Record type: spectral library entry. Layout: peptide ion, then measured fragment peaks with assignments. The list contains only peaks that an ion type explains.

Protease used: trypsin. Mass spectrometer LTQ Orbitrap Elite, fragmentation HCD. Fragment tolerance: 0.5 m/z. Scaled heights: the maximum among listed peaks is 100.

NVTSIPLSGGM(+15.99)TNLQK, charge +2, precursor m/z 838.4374
186.16, 42 "a2"; 214.16, 37 "b2"; 287.25, 8 "a3"; 297.24, 5 "b3-H2O"; 315.14, 7 "b3"; 384.14, 37 "b4-H2O"
402.24, 7 "b4"; 487.46, 8 "a5"; 497.31, 20 "b5-H2O"; 581.32, 20 "y11++"; 603.39, 11 "y5"; 829.34, 13 "parent-H2O++"
864.42, 7 "y8"; 951.56, 9 "y9"; 1143.58, 6 "y11-H2O"; 1161.70, 100 "y11"; 1162.67, 18 "y11 iso1"; 1462.94, 5 "y14"
Conf.: 99%

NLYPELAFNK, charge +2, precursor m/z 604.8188
120.09, 6 "immonium F"; 129.12, 7 "y1-H2O"; 136.08, 36 "immonium Y"; 147.07, 6 "y1"; 200.13, 85 "a2"; 228.15, 40 "b2"
243.13, 3 "y2-H2O"; 244.16, 4 "y2-NH3"; 261.12, 9 "y2"; 373.21, 6 "b3-H2O"; 391.21, 47 "b3"; 392.19, 9 "b3 iso1"
408.25, 10 "y3"; 409.76, 23 "y7++"; 479.30, 9 "y4"; 480.28, 3 "y4 iso1"; 488.30, 2 "b4"; 491.41, 16 "y8++"
592.38, 9 "y5"; 593.30, 4 "y5 iso1"; 721.43, 10 "y6"; 722.30, 3 "y6 iso1"; 784.46, 6 "b7-NH3"; 785.44, 4 "b7-NH3 iso1"
800.53, 4 "y7-H2O"; 818.51, 100 "y7"; 819.51, 37 "y7 iso1"; 981.59, 40 "y8"; 982.54, 25 "y8 iso1"
Conf.: 99%

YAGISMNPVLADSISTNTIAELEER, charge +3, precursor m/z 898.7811
175.16, 15 "y1"; 207.13, 13 "a2"; 235.15, 15 "b2"; 292.15, 23 "b3"; 304.19, 17 "y2"; 433.42, 17 "y3"
546.37, 42 "y4"; 547.18, 8 "y4 iso1"; 623.40, 12 "b6"; 675.46, 35 "y5"; 676.37, 11 "y5 iso1"; 709.39, 12 "a7"
719.39, 15 "b7-H2O"; 737.50, 27 "b7"; 746.39, 100 "y6"; 747.38, 39 "y6 iso1"; 859.51, 54 "y7"; 860.65, 18 "y7 iso1"
933.53, 28 "b9"; 934.44, 12 "b9 iso1"; 960.61, 18 "y8"; 1046.63, 12 "b10"; 1057.55, 12 "y9-NH3"; 1074.54, 26 "y9"
1075.46, 32 "b21++"; 1117.66, 15 "b11"; 1175.69, 25 "y10"; 1176.72, 21 "y10 iso1"; 1232.67, 9 "b12"; 1244.67, 17 "y11-H2O"
1245.65, 24 "y11-NH3"; 1246.56, 15 "y11-NH3 iso1"; 1262.71, 48 "y11"; 1375.73, 8 "y12"; 1648.84, 10 "y15"
Conf.: 99%

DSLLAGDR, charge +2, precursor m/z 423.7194
175.11, 43 "y1 or a2"; 185.10, 9 "b2-H2O"; 203.10, 18 "b2"; 288.19, 9 "a3"; 290.15, 3 "y2"; 298.16, 39 "b3-H2O"
316.15, 14 "b3"; 347.19, 27 "y3"; 400.21, 3 "y4-H2O"; 401.15, 9 "y4-NH3"; 418.24, 100 "y4"; 419.21, 12 "y4 iso1"
429.26, 5 "b4"; 500.26, 2 "b5"; 531.27, 88 "y5"; 532.23, 22 "y5 iso1"; 644.38, 23 "y6"; 645.38, 8 "y6 iso1"
Conf.: 99%

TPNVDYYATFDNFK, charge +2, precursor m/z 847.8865
147.07, 26 "y1"; 171.14, 45 "a2"; 199.12, 74 "b2"; 294.18, 34 "y2"; 313.11, 43 "b3"; 408.24, 41 "y3"
412.31, 48 "b4"; 506.20, 13 "y4-NH3"; 509.27, 10 "b5-H2O"; 523.23, 43 "y4"; 524.18, 14 "y4 iso1"; 527.27, 43 "b5"
528.29, 18 "b5 iso1"; 670.36, 35 "y5"; 671.38, 13 "y5 iso1"; 673.34, 14 "b6-NH3"; 690.47, 16 "b6"; 754.34, 20 "y6-NH3"
771.39, 50 "y6"; 772.45, 10 "y6 iso1"; 797.42, 29 "y13++"; 842.34, 73 "y7"; 906.37, 10 "b8-H2O"; 1005.49, 100 "y8"
1006.45, 44 "y8 iso1"; 1168.62, 34 "y9"; 1283.73, 97 "y10"; 1284.62, 68 "y10 iso1"; 1382.73, 30 "y11"; 1496.79, 31 "y12"
1497.78, 24 "y12 iso1"
Conf.: 99%

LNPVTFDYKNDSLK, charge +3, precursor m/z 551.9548
136.22, 3 "immonium Y"; 147.05, 14 "y1"; 200.13, 8 "a2"; 211.11, 15 "b2-NH3"; 228.16, 22 "b2"; 307.17, 37 "b3-H2O"
347.24, 7 "y3"; 434.41, 20 "y7++"; 462.25, 4 "y4"; 491.72, 6 "y8++"; 565.41, 6 "y9++"; 576.31, 8 "y5"
616.02, 33 "y10++"; 665.66, 15 "y11++"; 714.06, 100 "y12++"; 867.52, 6 "y7"; 982.51, 7 "y8"; 983.50, 4 "y8 iso1"
1129.69, 7 "y9"; 1230.67, 13 "y10"; 1231.67, 10 "y10 iso1"
Conf.: 99%